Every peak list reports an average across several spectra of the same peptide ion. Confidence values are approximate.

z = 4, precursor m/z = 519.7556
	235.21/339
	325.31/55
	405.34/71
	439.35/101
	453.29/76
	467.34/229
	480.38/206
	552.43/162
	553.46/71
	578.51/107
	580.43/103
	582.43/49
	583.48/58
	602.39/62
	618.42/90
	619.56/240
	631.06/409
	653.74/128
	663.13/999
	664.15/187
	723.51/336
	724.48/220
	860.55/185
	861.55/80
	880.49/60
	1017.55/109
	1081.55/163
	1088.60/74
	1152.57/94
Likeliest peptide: FYVGLTASEM(+15.99)THGWVHPK
How sure: probable
Could also be: nothing close
Mods: oxidation on M10
Order taken from the database: F1-G4, T6-A7, E9-T11, G13-W14, V15-K18
Peak identities: 439.35 -> a4, 467.34 -> b4, 480.38 -> y4, 552.43 -> a5, 580.43 -> b5, 619.56 -> y10²⁺, 663.13 -> y11²⁺, 723.51 -> y6, 860.55 -> y7, 861.55 -> y7 M+1

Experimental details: The sample was sourced from Zea mays. Dissociation method: HCD. Fragment m/z values are accurate only to about 0.5.